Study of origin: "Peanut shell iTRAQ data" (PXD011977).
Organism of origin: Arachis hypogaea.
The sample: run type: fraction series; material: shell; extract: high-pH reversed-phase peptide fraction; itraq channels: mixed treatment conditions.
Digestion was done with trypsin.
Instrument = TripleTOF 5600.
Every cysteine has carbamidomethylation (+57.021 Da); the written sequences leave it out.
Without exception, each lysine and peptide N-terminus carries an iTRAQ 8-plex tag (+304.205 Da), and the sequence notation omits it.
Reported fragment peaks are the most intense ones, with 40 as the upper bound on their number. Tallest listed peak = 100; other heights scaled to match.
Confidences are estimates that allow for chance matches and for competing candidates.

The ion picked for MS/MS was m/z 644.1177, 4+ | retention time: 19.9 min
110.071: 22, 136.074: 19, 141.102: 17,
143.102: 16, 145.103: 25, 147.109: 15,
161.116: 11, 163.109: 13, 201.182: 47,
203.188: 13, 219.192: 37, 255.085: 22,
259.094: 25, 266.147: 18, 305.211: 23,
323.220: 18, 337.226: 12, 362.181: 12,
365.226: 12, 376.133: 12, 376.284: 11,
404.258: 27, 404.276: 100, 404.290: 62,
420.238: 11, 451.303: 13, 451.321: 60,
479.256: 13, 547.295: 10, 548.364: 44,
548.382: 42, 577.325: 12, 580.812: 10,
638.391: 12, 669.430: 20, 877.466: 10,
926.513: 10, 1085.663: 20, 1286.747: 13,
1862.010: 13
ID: VPPAVNQVELHPALQQPK, probability 90%
Modified residues: only the fixed ones
Molecular formula: C103[13C]14H193N31[15N]2O31
Error: -20.7 ppm
Intensity explained: 33%
Bond coverage: 5 of 17
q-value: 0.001
Measured neutral mass: 2572.442 Da
Order taken from the database: P2-A4, V5-H11, P12-Q16
Matched peaks: 110.071: imm(H); 305.211: tag ion; 376.284: a(1); 404.276: b(1); 451.321: y(1); 548.364: y(2); 669.430: b(4); 1085.663: y(7)